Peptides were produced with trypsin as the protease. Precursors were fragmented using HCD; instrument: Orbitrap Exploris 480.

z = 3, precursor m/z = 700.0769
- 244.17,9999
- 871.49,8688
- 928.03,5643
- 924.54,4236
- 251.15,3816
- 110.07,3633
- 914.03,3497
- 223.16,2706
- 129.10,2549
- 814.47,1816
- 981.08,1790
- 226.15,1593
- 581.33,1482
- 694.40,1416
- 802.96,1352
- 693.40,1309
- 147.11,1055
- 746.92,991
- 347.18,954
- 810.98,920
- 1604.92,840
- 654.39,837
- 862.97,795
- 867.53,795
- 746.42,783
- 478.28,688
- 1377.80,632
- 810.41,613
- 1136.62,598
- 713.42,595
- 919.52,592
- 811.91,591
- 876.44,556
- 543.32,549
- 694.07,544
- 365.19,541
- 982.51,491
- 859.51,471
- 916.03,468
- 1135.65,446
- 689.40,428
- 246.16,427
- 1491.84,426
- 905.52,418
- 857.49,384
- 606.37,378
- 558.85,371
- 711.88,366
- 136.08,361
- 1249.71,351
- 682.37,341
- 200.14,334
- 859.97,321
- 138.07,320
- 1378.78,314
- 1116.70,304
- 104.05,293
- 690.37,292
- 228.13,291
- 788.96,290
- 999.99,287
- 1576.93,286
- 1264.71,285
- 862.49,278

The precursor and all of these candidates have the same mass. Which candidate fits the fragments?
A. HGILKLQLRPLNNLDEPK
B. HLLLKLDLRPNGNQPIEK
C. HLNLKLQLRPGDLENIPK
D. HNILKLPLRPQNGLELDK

C - HLNLKLQLRPGDLENIPK. Matched ions (b and y): 4 for A, 4 for B, 19 for C and 9 for D.

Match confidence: confident
Peaks accounted for:
110.07	imm H
129.10	y1-H2O
147.11	y1
200.14	LN-CO internal
223.16	a2
226.15	y2-H2O
228.13	LN internal
244.17	y2
251.15	b2
347.18	b3-H2O
365.19	b3
478.28	b4
558.85	b9(2+)
606.37	b5
654.39	y17(3+)
693.40	b12(2+)
694.07	precursor-H2O(3+)
694.40	precursor-NH3(3+)
713.42	y6
746.92	y13(2+)
810.98	y14(2+)
814.47	b14(2+)
862.49	b15-H2O(2+)
862.97	b15-NH3(2+)
867.53	y15(2+)
871.49	b15(2+)
916.03	y16-NH3(2+)
919.52	b16-NH3(2+)
924.54	y16(2+)
928.03	b16(2+)
981.08	y17(2+)
982.51	y9
1116.70	b9